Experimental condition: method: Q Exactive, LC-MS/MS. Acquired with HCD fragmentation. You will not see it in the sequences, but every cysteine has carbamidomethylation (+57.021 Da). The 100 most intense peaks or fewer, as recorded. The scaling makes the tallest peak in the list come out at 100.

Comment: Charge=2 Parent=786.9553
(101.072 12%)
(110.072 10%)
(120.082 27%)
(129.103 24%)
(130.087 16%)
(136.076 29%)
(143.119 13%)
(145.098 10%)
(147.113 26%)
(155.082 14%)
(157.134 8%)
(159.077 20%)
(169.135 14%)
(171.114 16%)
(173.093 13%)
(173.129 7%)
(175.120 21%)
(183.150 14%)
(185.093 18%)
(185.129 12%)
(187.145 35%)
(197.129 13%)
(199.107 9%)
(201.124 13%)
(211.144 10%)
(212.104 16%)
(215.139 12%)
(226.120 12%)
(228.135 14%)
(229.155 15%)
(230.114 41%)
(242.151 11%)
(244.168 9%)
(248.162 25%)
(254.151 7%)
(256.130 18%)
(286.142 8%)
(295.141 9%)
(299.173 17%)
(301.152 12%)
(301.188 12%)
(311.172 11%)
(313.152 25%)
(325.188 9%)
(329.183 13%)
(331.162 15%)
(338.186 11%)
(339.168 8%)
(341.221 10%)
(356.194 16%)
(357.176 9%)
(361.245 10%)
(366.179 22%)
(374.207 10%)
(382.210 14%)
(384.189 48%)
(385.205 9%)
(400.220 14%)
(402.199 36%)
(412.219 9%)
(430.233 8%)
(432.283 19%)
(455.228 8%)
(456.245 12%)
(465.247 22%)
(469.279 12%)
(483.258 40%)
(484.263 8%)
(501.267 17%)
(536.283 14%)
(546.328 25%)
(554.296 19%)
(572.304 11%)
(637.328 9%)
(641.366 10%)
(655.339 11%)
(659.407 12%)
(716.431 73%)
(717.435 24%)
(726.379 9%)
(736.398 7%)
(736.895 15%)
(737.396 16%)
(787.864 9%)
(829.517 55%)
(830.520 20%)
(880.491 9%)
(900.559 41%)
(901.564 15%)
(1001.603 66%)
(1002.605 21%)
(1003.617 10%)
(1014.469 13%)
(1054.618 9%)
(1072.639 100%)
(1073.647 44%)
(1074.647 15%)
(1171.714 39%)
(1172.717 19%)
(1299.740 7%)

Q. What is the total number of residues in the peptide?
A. Peptide length = 17 residues.

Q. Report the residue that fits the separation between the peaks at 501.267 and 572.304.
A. The spacing comes out at 71.037. That corresponds to alanine (A), residue mass 71.037.

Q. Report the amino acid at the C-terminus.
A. K (lysine).

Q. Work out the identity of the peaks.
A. 129.103: y1-H2O | 130.087: y1-NH3 | 143.119: int(AV-CO) | 145.098: a2 | 147.113: y1 | 155.082: b2-H2O | 157.134: int(AL-CO) | 159.077: int(TG) | 171.114: int(AV) | 173.093: b2 | 185.129: int(AL) | 187.145: int(LT-CO) | 197.129: int(LT-H2O) | 212.104: int(TGA-H2O) | 215.139: int(LT) | 228.135: int(LN) | 230.114: int(TGA) | 242.151: int(AVA) | 248.162: y2 | 256.130: b3-H2O | 299.173: int(LNA) | 313.152: b4-H2O | 329.183: int(TGAV) | 331.162: b4 | 356.194: int(GLNA) | 361.245: y3 | 374.207: a5 | 384.189: b5-H2O | 400.220: int(NALT) | 402.199: b5 | 432.283: y4 | 483.258: b6-H2O | 484.263: b6-H2O M+1 | 501.267: b6 | 546.328: y5 | 554.296: b7-H2O | 572.304: b7 | 655.339: b8-H2O | 659.407: y6 | 716.431: y7 | 717.435: y7 M+1 | 726.379: b9-H2O | 829.517: y8 | 830.520: y8 M+1 | 900.559: y9 | 901.564: y9 M+1 | 1001.603: y10 | 1002.605: y10 M+1 | 1054.618: y11-H2O | 1072.639: y11 | 1073.647: y11 M+1 | 1074.647: y11 M+2 | 1171.714: y12 | 1172.717: y12 M+1

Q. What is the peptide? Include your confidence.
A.
1. ATTGAVATALGLNALTK [98%]

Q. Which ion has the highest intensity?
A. Assignment for m/z 1072.639: y11, i.e. the last 11 residues (ATALGLNALTK), charge 1+.

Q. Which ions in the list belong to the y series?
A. y1, y2, y3, y4, y5, y6, y7, y8, y9, y10, y11 and y12.